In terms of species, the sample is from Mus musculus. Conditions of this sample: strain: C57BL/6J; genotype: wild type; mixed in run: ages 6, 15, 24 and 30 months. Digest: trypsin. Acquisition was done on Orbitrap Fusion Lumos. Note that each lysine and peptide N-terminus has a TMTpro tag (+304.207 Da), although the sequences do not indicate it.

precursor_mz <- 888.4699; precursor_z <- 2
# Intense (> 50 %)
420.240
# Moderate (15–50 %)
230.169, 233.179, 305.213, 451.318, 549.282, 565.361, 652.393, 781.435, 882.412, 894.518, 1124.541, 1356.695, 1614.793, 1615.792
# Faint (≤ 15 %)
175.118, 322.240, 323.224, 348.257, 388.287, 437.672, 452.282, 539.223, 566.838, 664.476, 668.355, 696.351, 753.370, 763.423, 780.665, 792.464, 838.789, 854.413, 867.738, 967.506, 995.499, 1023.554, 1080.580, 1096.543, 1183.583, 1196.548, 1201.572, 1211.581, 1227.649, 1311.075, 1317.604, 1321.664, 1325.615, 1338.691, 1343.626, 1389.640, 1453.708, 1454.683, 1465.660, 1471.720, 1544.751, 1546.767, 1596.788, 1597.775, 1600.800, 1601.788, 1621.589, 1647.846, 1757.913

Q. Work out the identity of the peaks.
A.
m/z 305.21: intact tag
m/z 420.24: b1
m/z 451.32: y1
m/z 549.28: b2
m/z 565.36: y2
m/z 652.39: y3
m/z 668.36: a3
m/z 696.35: b3
m/z 753.37: b4
m/z 763.42: y4-H2O
m/z 781.44: y4
m/z 854.41: a5
m/z 882.41: b5
m/z 894.52: y5
m/z 967.51: a6
m/z 995.50: b6
m/z 1023.55: y6
m/z 1080.58: y7
m/z 1096.54: a7
m/z 1124.54: b7
m/z 1183.58: a8
m/z 1211.58: b8
m/z 1227.65: y8
m/z 1325.62: b9
m/z 1338.69: y9-H2O
m/z 1356.70: y9

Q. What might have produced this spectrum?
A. N[+0.9840]EFGELESNK
How sure: almost certain, 99%

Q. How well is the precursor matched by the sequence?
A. Calculation gives m/z 888.4690, hence an error of +1.0 ppm.

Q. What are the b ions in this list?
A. b1, b2, b3, b4, b5, b6, b7, b8 and b9.